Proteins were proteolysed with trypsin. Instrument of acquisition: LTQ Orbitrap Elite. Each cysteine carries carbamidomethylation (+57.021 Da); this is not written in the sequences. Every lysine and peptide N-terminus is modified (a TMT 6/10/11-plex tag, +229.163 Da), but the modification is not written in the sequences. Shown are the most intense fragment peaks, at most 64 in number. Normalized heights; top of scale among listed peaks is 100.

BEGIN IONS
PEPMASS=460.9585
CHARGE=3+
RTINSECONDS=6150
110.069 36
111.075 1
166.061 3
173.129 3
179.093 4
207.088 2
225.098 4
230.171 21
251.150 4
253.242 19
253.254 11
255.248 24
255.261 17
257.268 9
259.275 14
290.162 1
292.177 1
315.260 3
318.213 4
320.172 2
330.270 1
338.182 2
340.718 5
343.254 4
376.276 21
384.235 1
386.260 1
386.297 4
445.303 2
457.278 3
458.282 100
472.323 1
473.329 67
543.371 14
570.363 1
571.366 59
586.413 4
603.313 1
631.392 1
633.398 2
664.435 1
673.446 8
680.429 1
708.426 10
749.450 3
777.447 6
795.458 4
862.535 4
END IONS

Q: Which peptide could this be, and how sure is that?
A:
1. IDIHSLPK - 99%

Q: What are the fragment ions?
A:
y1: 376.28
y2: 473.33
y3: 586.41
y4: 673.45
b1: 343.25
b2: 458.28
b3: 571.37
b4: 708.43
b5: 795.46
b5-H2O: 777.45
a1: 315.26
a3: 543.37
a4: 680.43
internal HS-H2O: 207.09
internal HS: 225.10
internal IH: 251.15
internal IHS-H2O: 320.17
internal IHS: 338.18
intact tag: 230.17

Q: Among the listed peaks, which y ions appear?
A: y1, y2, y3 and y4.